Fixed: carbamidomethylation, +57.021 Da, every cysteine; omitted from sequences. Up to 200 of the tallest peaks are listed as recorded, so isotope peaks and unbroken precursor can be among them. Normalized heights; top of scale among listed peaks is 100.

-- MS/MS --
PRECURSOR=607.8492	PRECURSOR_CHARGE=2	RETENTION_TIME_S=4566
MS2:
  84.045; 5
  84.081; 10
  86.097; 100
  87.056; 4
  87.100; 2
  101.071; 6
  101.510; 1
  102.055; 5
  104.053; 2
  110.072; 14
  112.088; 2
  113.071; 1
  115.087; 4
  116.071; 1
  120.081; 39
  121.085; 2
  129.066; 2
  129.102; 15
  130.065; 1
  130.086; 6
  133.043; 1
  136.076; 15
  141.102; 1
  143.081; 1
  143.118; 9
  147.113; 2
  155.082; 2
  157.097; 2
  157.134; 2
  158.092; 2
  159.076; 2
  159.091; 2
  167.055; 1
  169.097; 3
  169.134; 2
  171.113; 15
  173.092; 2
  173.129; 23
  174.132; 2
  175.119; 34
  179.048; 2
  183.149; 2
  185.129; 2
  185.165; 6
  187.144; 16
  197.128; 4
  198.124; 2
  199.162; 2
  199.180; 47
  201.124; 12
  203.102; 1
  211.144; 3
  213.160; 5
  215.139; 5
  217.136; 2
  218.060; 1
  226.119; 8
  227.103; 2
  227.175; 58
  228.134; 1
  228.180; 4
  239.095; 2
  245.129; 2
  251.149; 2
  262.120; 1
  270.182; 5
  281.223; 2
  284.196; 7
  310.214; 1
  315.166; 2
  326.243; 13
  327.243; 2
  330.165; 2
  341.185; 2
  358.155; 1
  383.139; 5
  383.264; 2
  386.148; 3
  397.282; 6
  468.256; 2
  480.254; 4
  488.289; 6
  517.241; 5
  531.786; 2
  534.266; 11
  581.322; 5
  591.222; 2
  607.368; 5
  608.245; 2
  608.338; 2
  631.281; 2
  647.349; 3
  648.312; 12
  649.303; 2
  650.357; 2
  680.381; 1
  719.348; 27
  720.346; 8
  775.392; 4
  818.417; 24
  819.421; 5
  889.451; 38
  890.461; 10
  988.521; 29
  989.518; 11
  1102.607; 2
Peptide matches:
  LLVAVANPFDR (99%)
Cleavages seen: 7 of 10
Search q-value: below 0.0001
Ion assignments:
y(1) 175.119
y(4) 534.266
y(5) 648.312
y(6) 719.348
y(7) 818.417
y(8) 889.451
y(9) 988.521
b(2) 227.175
b(3) 326.243
b(4) 397.282
y(1)-NH3 158.092
y(4)-NH3 517.241
y(5)-NH3 631.281
a(2) 199.180
internal VA-CO 143.118
internal VA 171.113
internal LV-CO 185.165
internal LV 213.160
internal PF-CO 217.136
internal PF 245.129
internal VAV 270.182
internal LVA 284.196
internal LVAV 383.264
Imm-L/I 86.097
Imm-N 87.056
Imm-R-NH3 112.088
Imm-F 120.081
Imm-L/I 13C 87.100
Imm-F 13C 121.085
b(2) 13C 228.180
b(3) 13C 327.243
y(6) 13C 720.346
y(7) 13C 819.421
y(8) 13C 890.461
y(9) 13C 989.518

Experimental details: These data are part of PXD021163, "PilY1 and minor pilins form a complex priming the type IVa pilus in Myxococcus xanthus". The biological source of the sample is Myxococcus xanthus DK 1622. Conditions of this sample: strain: DK1622 derivative. Enzyme used for proteolysis: trypsin. Mass spectrometer: Q Exactive.